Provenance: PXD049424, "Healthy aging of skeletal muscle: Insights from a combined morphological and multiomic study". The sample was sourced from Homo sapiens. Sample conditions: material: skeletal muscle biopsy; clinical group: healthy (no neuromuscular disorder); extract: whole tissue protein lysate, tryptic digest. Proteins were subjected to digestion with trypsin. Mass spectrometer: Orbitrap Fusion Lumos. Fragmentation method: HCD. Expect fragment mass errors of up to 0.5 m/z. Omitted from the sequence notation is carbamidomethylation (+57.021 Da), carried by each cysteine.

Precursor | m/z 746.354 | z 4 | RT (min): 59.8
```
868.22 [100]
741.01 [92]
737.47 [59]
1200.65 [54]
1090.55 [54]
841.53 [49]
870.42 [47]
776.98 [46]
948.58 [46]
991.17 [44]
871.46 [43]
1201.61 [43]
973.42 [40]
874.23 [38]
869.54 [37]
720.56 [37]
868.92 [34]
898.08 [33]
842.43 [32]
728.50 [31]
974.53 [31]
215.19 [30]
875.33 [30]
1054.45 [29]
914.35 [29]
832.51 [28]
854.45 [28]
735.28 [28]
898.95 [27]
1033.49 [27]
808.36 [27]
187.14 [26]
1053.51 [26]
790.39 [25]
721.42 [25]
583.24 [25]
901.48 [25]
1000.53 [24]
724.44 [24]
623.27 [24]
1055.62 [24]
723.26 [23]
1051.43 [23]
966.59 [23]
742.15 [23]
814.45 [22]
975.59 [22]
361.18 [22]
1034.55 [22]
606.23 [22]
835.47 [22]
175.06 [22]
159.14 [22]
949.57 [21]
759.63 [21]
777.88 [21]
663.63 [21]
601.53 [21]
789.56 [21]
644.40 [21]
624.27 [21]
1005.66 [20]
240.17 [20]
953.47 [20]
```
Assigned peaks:
ion	m/z
y1 +R	175.06
y5	583.24
y8 +TDD	914.35
y9 +H	1051.43
y10²⁺ +C	606.23
y13²⁺ +ILD	776.98
y14²⁺ +E	841.53
y15²⁺ +L	898.08
y16²⁺ +T	948.58
y18²⁺ +VL	1054.45
b8	874.23
b9 +V	973.42
y9-H2O	1033.49
y14-H2O²⁺	832.51
b9 M+1	974.53
Sequence: IHYTNTSGVLTLEILDCHTDDSGTYR with an M+1 precursor
How sure: 85%
Theoretical neutral mass: 2980.3873 Da
Intensity explained: 24%
Organism: Homo sapiens
Measured neutral mass: 2981.387 Da (M+1 peak)